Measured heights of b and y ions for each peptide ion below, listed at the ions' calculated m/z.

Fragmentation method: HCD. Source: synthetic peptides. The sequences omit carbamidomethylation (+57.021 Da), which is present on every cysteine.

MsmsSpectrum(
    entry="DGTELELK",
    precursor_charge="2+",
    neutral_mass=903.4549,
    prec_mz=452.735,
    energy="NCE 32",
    productMz=[147.113, 173.056, 260.197, 274.103, 366.711, 389.239, 403.146, 502.324, 516.230, 631.366, 732.414, 789.435],
    ab=[86, 30, 100, 14, 4, 32, 2, 88, 2, 76, 32, 9],
    ion=["y1", "b2", "y2", "b3", "y6++", "y3", "b4", "y4", "b5", "y5", "y6", "y7"]
)

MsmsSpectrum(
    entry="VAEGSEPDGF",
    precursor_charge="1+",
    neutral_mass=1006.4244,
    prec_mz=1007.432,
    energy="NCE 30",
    productMz=[166.086, 171.113, 300.155, 338.135, 435.187, 444.209, 573.251, 837.326],
    ab=[3, 8, 5, 6, 100, 6, 4, 3],
    ion=["y1", "b2", "b3", "y3", "y4", "b5", "b6", "y8"]
)

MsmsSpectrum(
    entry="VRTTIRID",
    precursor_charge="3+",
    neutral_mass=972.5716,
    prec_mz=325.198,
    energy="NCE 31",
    productMz=[134.045, 247.129, 256.177, 357.224, 364.232, 403.230, 437.759, 458.272, 516.314, 571.356, 617.362, 718.409],
    ab=[13, 6, 24, 9, 28, 100, 44, 35, 65, 5, 10, 5],
    ion=["y1", "y2", "b2", "b3", "b6++", "y3", "y7++", "b4", "y4", "b5", "y5", "y6"]
)

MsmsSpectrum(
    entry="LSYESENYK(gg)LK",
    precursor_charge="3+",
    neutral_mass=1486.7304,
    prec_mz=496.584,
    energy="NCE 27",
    productMz=[147.113, 201.123, 251.671, 260.197, 333.203, 364.187, 390.224, 454.745, 493.229, 498.261, 502.335, 562.783, 580.261, 644.314, 665.398, 687.830, 709.304, 779.441, 823.347, 908.484, 986.410, 995.516, 1124.558, 1228.548],
    ab=[47, 76, 2, 89, 13, 7, 8, 2, 19, 13, 100, 13, 7, 29, 49, 32, 5, 41, 8, 12, 3, 56, 23, 2],
    ion=["y1", "b2", "y3++", "y2", "y4++", "b3", "y5++", "y6++", "b4", "y7++", "y3", "y8++", "b5", "y9++", "y4", "y10++", "b6", "y5", "b7", "y6", "b8", "y7", "y8", "b9"]
)

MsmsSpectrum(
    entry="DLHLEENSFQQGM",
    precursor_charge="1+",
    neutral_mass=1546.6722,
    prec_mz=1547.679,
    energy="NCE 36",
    productMz=[207.080, 335.138, 366.177, 463.197, 479.261, 608.304, 737.346, 851.389, 938.421, 1085.490, 1213.548, 1319.568, 1341.607, 1398.628],
    ab=[2, 3, 100, 2, 38, 40, 29, 19, 16, 8, 10, 3, 4, 2],
    ion=["y2", "y3", "b3", "y4", "b4", "b5", "b6", "b7", "b8", "b9", "b10", "y11", "b11", "b12"]
)

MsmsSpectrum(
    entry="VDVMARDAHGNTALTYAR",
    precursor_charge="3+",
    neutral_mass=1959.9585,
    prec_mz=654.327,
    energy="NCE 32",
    productMz=[175.119, 215.103, 246.156, 314.171, 409.219, 498.240, 510.267, 526.751, 552.283, 583.772, 587.802, 623.351, 634.296, 645.315, 669.815, 694.388, 726.357, 758.884, 787.377, 795.436, 824.405, 858.414, 873.939, 909.479, 931.452, 966.500, 995.473, 1052.494, 1289.623],
    ab=[86, 29, 14, 14, 21, 36, 36, 50, 21, 57, 29, 71, 36, 79, 14, 50, 14, 43, 57, 57, 93, 71, 57, 50, 100, 86, 21, 21, 14],
    ion=["y1", "b2", "y2", "b3", "y3", "b9++", "y4", "b10++", "y10++", "b11++", "y11++", "y5", "b12++", "y12++", "b13++", "y6", "b14++", "y14++", "b7", "y7", "y15++", "b8", "y16++", "y8", "y17++", "y9", "b9", "b10", "y12"]
)

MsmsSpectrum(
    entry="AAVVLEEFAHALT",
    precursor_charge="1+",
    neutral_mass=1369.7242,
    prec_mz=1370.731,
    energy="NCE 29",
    productMz=[242.150, 341.218, 441.246, 454.302, 512.283, 583.345, 659.351, 712.388, 788.394, 859.456, 930.493, 1067.552, 1129.589, 1138.589, 1251.673],
    ab=[6, 5, 27, 6, 11, 8, 13, 21, 8, 19, 27, 52, 5, 100, 76],
    ion=["b3", "b4", "y4", "b5", "y5", "b6", "y6", "b7", "y7", "b8", "b9", "b10", "y10", "b11", "b12"]
)

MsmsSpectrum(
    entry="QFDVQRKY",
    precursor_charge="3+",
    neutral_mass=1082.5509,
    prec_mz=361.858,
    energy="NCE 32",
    productMz=[182.081, 233.642, 297.672, 310.176, 347.206, 387.698, 404.719, 451.746, 466.277, 478.253, 594.336, 693.404, 774.389, 808.431],
    ab=[21, 4, 12, 7, 46, 13, 52, 18, 30, 7, 100, 19, 4, 19],
    ion=["y1", "y3++", "y4++", "y2", "y5++", "b6++", "y6++", "b7++", "y3", "y7++", "y4", "y5", "b6", "y6"]
)